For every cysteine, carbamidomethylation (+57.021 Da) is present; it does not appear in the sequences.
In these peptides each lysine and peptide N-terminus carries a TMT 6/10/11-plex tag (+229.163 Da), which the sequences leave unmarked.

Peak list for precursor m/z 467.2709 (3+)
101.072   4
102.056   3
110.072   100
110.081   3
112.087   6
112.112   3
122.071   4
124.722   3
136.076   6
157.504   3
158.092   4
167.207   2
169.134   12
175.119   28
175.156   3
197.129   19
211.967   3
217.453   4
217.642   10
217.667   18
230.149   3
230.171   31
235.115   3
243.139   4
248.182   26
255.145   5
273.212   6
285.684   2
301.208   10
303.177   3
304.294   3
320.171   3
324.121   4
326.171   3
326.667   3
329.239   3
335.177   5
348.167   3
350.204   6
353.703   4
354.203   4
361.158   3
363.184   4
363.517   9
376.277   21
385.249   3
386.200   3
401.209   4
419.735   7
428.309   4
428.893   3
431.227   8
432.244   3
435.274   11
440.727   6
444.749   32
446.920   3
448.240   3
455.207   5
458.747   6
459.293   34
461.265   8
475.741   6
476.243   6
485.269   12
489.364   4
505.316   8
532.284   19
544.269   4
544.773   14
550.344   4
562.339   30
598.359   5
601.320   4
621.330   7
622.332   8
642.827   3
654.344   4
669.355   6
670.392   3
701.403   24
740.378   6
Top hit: VVASDHGEK 99%
Cleavages seen: 6 of 8
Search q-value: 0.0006
From protein: FAT atypical cadherin 1 (Fat1, A0A8I6AQL3)
Protein positions: 2911-2919
Peak assignments: immonium E 102.056, immonium H 110.072, tag ion 230.171, b(1) 329.239, y(4) 2+ 350.204, y(1) 376.277, b(6) 2+ 419.735, b(2) 428.309, b(7) 2+ 448.240, precursor-H2O 3+ 461.265, y(2) 505.316, y(3) 562.339, b(5) 701.403

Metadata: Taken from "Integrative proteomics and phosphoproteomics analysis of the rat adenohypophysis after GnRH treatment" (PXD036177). Sample origin: Rattus norvegicus. The sample: material: adenohypophysis; multiplexed conditions: negative control and GnRH (gonadorelin) treated. Proteins were digested with trypsin. Setup: Q Exactive HF, HCD.